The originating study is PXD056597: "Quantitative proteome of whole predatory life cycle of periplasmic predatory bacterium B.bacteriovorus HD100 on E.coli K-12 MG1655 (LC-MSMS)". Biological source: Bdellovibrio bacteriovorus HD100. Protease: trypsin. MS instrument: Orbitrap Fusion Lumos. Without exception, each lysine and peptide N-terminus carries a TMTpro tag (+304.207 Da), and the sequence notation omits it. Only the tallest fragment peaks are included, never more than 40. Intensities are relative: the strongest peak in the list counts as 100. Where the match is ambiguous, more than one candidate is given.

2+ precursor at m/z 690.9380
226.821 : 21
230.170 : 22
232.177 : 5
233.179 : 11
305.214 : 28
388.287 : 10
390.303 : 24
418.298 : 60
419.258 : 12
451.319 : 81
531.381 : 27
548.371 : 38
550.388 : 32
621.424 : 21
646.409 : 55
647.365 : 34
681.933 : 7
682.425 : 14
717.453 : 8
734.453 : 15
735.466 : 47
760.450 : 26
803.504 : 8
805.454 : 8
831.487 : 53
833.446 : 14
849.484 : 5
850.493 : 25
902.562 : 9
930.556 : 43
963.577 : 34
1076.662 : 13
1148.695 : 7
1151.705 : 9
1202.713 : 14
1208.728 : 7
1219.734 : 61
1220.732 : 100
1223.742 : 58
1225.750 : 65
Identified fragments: 305.214 -> whole tag, 390.303 -> a1, 418.298 -> b1, 451.319 -> y1, 531.381 -> b2, 550.388 -> y2, 621.424 -> y3, 646.409 -> b3, 681.933 -> p-H2O^2+, 682.425 -> p-NH3^2+, 717.453 -> y4-H2O, 735.466 -> y4, 760.450 -> b4, 831.487 -> b5, 850.493 -> y5, 902.562 -> a6, 930.556 -> b6, 963.577 -> y6
Top hit: LLDNAVK
Est. probability: 0.99
Mods: only the fixed ones | Elemental formula: C50[13C]14H111N11[15N]4O17 | Calculated monoisotopic mass: 1379.8633 Da | Species: Bdellovibrio bacteriovorus